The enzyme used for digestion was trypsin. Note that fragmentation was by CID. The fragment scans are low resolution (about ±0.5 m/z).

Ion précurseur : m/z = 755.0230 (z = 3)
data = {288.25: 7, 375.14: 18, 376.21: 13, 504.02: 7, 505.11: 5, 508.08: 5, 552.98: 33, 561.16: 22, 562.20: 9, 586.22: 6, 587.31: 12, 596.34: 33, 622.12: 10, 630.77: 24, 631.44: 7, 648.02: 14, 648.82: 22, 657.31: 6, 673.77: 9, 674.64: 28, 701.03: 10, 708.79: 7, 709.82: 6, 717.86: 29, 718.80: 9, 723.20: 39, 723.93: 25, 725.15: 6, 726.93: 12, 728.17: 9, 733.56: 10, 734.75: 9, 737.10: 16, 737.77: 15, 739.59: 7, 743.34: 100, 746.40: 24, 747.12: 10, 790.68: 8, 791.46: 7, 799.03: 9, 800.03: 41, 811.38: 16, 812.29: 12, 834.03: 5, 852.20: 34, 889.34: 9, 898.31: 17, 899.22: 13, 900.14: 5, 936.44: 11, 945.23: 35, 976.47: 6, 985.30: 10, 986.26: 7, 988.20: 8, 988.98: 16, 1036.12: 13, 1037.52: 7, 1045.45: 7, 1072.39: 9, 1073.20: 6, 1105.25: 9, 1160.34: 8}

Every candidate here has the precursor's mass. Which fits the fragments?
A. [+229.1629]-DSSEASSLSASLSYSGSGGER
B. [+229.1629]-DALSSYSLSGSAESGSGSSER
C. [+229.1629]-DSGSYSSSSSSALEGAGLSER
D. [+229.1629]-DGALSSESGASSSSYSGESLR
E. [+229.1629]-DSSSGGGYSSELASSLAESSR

D - [+229.1629]-DGALSSESGASSSSYSGESLR.

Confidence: confident, 99%
Fragment ions:
ion	m/z
y2	288.25
y3	375.14
y4	504.02
b10(2+)	552.98
y5	561.16
y5 13C	562.20
b4	586.22
b11-H2O(2+)	587.31
b11(2+)	596.34
b12-H2O(2+)	630.77
y6	648.02
b14-H2O(2+)	717.86
b14(2+)	726.93
y7	811.38
b16(2+)	852.20
b7	889.34
y8	898.31
b18(2+)	945.23
b8	976.47
y9	985.30
y9 13C	986.26
b20-H2O(2+)	1036.12
y10	1072.39
y10 13C	1073.20